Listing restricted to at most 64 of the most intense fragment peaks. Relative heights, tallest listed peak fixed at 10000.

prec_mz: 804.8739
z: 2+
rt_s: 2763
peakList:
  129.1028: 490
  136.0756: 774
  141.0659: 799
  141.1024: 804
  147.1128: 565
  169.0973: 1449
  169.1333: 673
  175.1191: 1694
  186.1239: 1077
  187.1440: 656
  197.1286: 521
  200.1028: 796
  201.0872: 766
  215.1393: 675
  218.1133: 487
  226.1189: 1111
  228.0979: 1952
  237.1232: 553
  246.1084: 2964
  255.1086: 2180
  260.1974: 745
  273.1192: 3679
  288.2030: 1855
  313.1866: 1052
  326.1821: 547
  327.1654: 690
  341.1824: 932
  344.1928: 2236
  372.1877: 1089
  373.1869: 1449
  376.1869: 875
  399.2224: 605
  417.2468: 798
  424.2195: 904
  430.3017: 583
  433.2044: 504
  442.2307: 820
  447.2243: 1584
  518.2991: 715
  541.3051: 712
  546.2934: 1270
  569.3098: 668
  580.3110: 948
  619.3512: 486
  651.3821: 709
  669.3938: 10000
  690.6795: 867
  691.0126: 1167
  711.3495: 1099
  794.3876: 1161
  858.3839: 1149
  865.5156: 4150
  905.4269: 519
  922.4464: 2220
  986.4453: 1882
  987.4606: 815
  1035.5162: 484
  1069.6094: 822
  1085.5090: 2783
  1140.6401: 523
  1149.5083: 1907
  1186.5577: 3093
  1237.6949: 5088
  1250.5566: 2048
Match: SGTLTYQM(ox)MYELR
How sure: fairly confident
Monoisotopic mass: 1607.7324 Da
Precursor error: +0.5 ppm
Explained intensity: 34%
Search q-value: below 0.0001
Organism: Frankia alni
Order taken from the database: S1-T3
Fragment ions: immonium Y at 136.0756, y1 at 175.1191, a3 at 218.1133, b3-H2O at 228.0979, b3 at 246.1084, y2 at 288.2030, b4-H2O at 341.1824, y3 at 417.2468, b5-H2O at 442.2307, y4 at 580.3110, y5 at 711.3495, y6-CH4SO at 794.3876, y6 at 858.3839, y7-CH4SO at 922.4464, y7 at 986.4453, y8-CH4SO at 1085.5090, y8 at 1149.5083, y9-CH4SO at 1186.5577, y9 at 1250.5566
Probably co-isolated: GTNVPAGFPVPPGATVK (2+), giving y1 at 147.1128, b3 at 273.1192, b4 at 372.1877, y7 at 669.3938, y9 at 865.5156, y11 at 1069.6094, y12 at 1140.6401, y13 at 1237.6949

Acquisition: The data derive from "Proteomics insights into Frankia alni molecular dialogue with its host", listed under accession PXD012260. Taxon: Frankia alni ACN14a. Sample conditions: strain: ACN14a. Digestion: trypsin. Source instrument: Q Exactive.